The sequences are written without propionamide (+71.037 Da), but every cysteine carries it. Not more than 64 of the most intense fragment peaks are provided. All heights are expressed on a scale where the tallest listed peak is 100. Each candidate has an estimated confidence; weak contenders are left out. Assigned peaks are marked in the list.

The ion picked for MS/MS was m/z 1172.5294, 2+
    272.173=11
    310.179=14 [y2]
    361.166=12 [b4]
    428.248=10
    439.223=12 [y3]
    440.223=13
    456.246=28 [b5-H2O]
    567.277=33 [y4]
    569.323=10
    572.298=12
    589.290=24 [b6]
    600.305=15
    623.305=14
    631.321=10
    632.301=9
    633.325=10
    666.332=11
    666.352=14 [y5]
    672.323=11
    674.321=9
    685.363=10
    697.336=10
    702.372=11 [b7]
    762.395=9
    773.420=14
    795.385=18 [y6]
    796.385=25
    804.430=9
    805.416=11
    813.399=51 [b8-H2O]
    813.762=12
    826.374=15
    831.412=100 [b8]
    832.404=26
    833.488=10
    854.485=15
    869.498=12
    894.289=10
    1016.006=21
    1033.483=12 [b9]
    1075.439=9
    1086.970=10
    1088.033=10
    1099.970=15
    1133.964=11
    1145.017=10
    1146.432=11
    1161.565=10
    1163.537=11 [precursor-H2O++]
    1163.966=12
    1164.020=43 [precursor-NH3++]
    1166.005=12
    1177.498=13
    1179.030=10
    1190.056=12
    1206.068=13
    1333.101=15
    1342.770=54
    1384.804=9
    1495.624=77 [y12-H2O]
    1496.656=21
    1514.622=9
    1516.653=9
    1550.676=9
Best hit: TATSLDLEW[Oxidation]DNSEAEVQEYK [85%]
Molecular formula: C100H150N24O41; Mass error: +2.2 ppm; Matched intensity: 42%; Backbone bonds with an ion: 10 of 19; Protein match: Tenascin-R (TNR, Q92752); Position in protein: 606-625; Taxon: Homo sapiens; Neutral mass: 2343.044 Da; Order not shown by the fragments: T1-S4, L5-D6, D10-A14, Y19-K20

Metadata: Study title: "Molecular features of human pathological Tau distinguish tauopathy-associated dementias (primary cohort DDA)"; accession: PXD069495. Sample: Homo sapiens. Sample conditions: material: cerebral cortex; clinical group: chronic traumatic encephalopathy; extract: sarkosyl-insoluble fraction. The protease used was trypsin. MS/MS acquired on timsTOF Pro.